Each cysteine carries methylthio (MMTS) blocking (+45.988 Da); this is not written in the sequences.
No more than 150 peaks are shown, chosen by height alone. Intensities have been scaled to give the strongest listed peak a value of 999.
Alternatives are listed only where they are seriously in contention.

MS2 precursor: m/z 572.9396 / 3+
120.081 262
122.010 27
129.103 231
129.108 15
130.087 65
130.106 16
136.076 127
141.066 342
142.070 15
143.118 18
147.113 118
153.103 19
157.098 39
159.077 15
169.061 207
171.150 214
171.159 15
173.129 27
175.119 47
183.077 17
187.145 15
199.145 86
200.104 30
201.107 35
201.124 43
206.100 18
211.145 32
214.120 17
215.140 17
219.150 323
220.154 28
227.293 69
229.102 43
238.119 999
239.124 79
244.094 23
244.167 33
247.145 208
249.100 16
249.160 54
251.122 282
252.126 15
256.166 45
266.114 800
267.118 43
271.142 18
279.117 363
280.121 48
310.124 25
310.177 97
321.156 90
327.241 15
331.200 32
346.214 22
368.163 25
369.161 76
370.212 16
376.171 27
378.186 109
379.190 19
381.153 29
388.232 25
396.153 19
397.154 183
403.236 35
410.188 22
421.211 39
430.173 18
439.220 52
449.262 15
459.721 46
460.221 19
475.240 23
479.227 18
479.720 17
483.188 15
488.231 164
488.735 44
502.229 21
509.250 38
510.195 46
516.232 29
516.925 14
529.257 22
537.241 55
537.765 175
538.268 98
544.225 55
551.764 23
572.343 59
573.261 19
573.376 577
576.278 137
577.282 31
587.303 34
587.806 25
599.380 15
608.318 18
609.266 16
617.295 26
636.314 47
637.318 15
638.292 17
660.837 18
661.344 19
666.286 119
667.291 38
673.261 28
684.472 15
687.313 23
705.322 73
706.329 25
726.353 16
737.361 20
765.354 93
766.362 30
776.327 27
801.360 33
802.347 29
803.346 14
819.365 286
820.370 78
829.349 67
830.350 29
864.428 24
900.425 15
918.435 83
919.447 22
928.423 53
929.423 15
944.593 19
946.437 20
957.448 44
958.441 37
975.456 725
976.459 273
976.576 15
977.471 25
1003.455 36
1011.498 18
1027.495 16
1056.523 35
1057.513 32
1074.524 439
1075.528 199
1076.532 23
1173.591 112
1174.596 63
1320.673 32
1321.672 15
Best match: D(-18.01)APMFVVGVNEHEYK
Probability correct: 90%
Calculated mass: 1715.7977 Da; Error: -0.4 ppm; Share of listed intensity explained: 79%; Cleavages seen: 13 of 14; Order not shown by the fragments: D1-A2
Matched peaks: 238.119 a3, 266.114 b3, 975.456 y8, 1074.524 y9, 279.117 MF internal, 141.066 a2, 219.150 FV-CO internal, 819.365 y6, 251.122 MF-CO internal, 976.459 y8 isotope, 120.081 imm F, 129.103 y1-H2O, 171.150 VV-CO internal, 247.145 FV internal, 169.061 b2, 1075.528 y9 isotope, 397.154 b4, 537.765 y9²⁺, 488.231 y8²⁺, 576.278 y4, 136.076 imm Y, 147.113 y1, 1173.591 y10, 378.186 MFV internal, 538.268 y9²⁺ isotope, 310.177 y2, 199.145 VV internal, 918.435 y7, 239.124 a3 isotope, 820.370 y6 isotope, 369.161 a4, 705.322 y5, 130.087 y1-NH3, 1174.596 y10 isotope, 544.225 b5, 439.220 y3, 280.121 MF internal isotope, 510.195 NEHE internal, 459.721 y7²⁺, 256.166 VVG internal, 957.448 y8-H2O, 488.735 y8²⁺ isotope, 267.118 b3 isotope, 229.102 PM internal, 157.098 VG internal, 421.211 y3-H2O, 201.107 PM-CO internal, 403.236 FVVG internal, 1056.523 y9-H2O, 587.303 y10²⁺, 801.360 y6-H2O, 1320.673 y11, 577.282 y4 isotope, 381.153 NEH internal, 516.232 a5, 220.154 FV-CO internal isotope, 376.171 PMF internal, 706.329 y5 isotope, 587.806 y10²⁺ isotope, 977.471 y8 2nd isotope, 475.240 PMFV internal, 244.094 NE internal, 687.313 y5-H2O, 1076.532 y9 2nd isotope, 410.188 y6²⁺, 529.257 y9-NH3²⁺, 346.214 FVV internal, 396.153 EHE internal, 460.221 y7²⁺ isotope, 379.190 MFV internal isotope, 661.344 y11²⁺ isotope, 430.173 HEY internal, 271.142 GVN internal, 660.837 y11²⁺, 479.227 y8-H2O²⁺, 214.120 VN internal, 479.720 y8-NH3²⁺, 726.353 y12²⁺, 130.106 y1-H2O isotope, 370.212 VGVN internal, 900.425 y7-H2O, 142.070 a2 isotope, 252.126 MF-CO internal isotope, 1321.672 y11 isotope, 516.925 y13³⁺

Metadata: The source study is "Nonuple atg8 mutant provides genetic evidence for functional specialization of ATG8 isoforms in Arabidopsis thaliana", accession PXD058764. The sample material stems from Arabidopsis thaliana. The sample: strain: Col-0; material: seedlings, 7-day-old; extract: streptavidin pull-down of biotinylated proteins, on-bead trypsin digest. Protease used: trypsin. Instrument and fragmentation method: Orbitrap Exploris 480, HCD.